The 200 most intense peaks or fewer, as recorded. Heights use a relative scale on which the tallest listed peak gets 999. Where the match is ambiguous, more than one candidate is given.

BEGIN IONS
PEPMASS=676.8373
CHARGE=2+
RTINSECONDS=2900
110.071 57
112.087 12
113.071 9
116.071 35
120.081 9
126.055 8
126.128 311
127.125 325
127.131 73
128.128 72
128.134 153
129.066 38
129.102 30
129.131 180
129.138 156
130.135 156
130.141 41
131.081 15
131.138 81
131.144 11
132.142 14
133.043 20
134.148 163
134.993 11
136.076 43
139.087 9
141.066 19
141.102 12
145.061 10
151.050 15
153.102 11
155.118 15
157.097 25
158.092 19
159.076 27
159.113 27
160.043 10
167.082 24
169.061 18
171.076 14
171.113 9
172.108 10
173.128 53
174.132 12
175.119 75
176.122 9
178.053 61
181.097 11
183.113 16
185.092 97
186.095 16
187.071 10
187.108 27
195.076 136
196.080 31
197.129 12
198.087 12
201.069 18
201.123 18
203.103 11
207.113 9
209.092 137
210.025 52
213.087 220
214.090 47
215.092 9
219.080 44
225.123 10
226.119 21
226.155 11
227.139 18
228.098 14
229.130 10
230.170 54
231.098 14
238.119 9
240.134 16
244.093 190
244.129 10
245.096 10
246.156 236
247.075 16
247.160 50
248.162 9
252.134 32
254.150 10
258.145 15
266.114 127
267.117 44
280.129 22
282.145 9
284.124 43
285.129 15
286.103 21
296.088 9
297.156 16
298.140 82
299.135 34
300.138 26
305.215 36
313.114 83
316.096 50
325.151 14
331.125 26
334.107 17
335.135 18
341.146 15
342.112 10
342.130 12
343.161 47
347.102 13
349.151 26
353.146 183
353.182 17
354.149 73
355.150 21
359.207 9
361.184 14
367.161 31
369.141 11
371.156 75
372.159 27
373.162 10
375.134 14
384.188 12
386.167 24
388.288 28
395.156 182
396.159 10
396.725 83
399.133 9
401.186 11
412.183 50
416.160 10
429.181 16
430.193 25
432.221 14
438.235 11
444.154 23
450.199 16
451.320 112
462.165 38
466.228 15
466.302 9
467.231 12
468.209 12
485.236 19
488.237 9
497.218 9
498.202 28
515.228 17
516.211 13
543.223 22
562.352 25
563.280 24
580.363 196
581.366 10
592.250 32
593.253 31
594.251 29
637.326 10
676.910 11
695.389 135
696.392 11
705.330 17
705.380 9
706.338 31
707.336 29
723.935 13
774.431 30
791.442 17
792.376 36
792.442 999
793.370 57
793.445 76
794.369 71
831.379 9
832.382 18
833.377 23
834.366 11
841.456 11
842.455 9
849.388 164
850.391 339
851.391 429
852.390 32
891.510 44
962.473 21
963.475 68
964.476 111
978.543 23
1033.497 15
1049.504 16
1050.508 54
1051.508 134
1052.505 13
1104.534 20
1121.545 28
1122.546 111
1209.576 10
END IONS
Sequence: GADMSVPDEK(tmtpro), 0.99
Modifications: a TMTpro tag on K10; Protein match: Rabankyrin-5 (Ankfy1, Q810B6); Protein positions: 678-687; Species: Mus musculus; Measured neutral mass: 1351.660 Da; Order taken from the database: G1-D3
Matched peaks:
* 792.442 = y4
* 127.125 = reporter ion
* 126.128 = reporter ion
* 580.363 = y2
* 244.093 = b3
* 129.131 = reporter ion
* 134.148 = reporter ion
* 130.135 = reporter ion
* 129.138 = reporter ion
* 128.134 = reporter ion
* 695.389 = y3
* 451.320 = y1
* 131.138 = reporter ion
* 793.445 = y4 isotope
* 127.131 = reporter ion
* 128.128 = reporter ion
* 316.096 = int DMS-H2O
* 891.510 = y5
* 130.141 = reporter ion
* 462.165 = b5
* 305.215 = intact tag
* 774.431 = y4-H2O
* 562.352 = y2-H2O
* 444.154 = b5-H2O
* 978.543 = y6
* 543.223 = b6-H2O
* 334.107 = int DMS
* 132.142 = reporter ion
* 375.134 = b4
* 342.130 = int PDE
* 131.144 = reporter ion
* 696.392 = y3 isotope
* 245.096 = b3 isotope
* 581.366 = y2 isotope

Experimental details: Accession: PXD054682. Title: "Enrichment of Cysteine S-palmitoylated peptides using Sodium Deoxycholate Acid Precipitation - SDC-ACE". Species listed for the study: Acyrthosiphon pisum and Mus musculus. Conditions of this sample: material: tissue membrane protein fraction (pooled TMT mix of six tissues); tmt channels: kidney, heart, brain, liver, brown adipose tissue, white adipose tissue (2 replicates each), tissue mixture; extract: SDC-ACE enriched de-palmitoylated peptides; method: TMTpro labelling, high pH RP fractionation, Orbitrap Exploris 480, HCD; fraction: high pH fraction 04. The digesting enzyme was trypsin. The peptide ions were fragmented by HCD.